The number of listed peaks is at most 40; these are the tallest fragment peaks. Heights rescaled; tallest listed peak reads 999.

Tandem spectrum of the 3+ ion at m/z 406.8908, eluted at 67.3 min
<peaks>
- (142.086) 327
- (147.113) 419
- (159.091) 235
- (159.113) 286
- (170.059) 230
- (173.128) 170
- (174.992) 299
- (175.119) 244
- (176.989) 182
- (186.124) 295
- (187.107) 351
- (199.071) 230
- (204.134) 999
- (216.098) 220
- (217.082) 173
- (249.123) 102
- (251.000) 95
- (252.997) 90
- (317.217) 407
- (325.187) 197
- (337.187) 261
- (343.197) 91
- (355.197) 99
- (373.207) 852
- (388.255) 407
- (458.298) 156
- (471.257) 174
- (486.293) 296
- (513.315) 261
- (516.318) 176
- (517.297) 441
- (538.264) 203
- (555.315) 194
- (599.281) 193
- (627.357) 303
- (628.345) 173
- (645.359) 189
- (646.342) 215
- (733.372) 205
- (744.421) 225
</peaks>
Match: K[Carboxymethyl]SVLSEEALGK 0.75; alternatively something unlisted 0.25
Precursor neutral mass: 1217.651 Da
Labelled peaks:
<peaks>
- (142.086) 327 = ?
- (147.113) 419 = y1
- (159.091) 235 = ?
- (159.113) 286 = y3++
- (170.059) 230 = ?
- (173.128) 170 = ?
- (174.992) 299 = ?
- (175.119) 244 = ?
- (176.989) 182 = ?
- (186.124) 295 = y2-H2O
- (187.107) 351 = b3++
- (199.071) 230 = int(SE-H2O)
- (204.134) 999 = y2
- (216.098) 220 = ?
- (217.082) 173 = int(SE)
- (249.123) 102 = ?
- (251.000) 95 = ?
- (252.997) 90 = ?
- (317.217) 407 = y3
- (325.187) 197 = ?
- (337.187) 261 = ?
- (343.197) 91 = ?
- (355.197) 99 = b3-H2O
- (373.207) 852 = b3
- (388.255) 407 = y4
- (458.298) 156 = a4
- (471.257) 174 = ?
- (486.293) 296 = b4
- (513.315) 261 = ?
- (516.318) 176 = ?
- (517.297) 441 = y5
- (538.264) 203 = ?
- (555.315) 194 = b5-H2O
- (599.281) 193 = ?
- (627.357) 303 = ?
- (628.345) 173 = ?
- (645.359) 189 = ?
- (646.342) 215 = y6
- (733.372) 205 = y7
- (744.421) 225 = ?
</peaks>

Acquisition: Experimental condition: organism: Bdellovibrio bacteriovorus; material: cells; extract: whole cell extract; method: Q Exactive, HCD, 120 min gradient. Protein digestion was performed with trypsin. Fragmentation: HCD.